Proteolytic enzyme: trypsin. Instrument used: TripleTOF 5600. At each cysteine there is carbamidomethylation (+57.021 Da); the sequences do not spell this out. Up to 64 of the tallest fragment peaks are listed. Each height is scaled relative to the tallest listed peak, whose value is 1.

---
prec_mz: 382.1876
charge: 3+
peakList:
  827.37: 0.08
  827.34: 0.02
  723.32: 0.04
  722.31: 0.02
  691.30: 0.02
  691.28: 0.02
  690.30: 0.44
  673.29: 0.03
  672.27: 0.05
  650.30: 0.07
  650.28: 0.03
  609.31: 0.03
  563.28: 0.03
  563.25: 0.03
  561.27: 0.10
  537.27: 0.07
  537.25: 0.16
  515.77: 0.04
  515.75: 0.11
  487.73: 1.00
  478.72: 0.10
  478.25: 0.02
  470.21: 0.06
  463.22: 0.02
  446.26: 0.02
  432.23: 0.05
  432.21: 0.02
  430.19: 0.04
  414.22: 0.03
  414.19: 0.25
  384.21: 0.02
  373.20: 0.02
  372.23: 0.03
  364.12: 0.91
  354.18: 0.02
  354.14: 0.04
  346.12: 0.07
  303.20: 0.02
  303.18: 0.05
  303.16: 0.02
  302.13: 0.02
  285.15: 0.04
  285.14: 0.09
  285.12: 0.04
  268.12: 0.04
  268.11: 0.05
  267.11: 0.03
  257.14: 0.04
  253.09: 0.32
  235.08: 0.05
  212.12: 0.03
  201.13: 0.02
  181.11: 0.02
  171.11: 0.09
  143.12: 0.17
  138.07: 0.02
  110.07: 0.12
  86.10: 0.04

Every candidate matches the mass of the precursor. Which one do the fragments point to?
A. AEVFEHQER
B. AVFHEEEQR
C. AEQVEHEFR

B
Looking at matched b and y ions, we get 3 for A, 8 for B and 1 for C.

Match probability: 0.99
Marked peaks:
* 110.07 = immonium H
* 143.12 = a2
* 171.11 = b2
* 257.14 = internal FH-CO
* 285.14 = internal FH
* 303.18 = y2
* 384.21 = internal VFH
* 414.19 = y6++
* 414.22 = y3-H2O
* 432.23 = y3
* 478.72 = y7-H2O++
* 487.73 = y7++
* 537.25 = y8++
* 561.27 = y4
* 673.29 = y5-NH3
* 690.30 = y5
* 827.37 = y6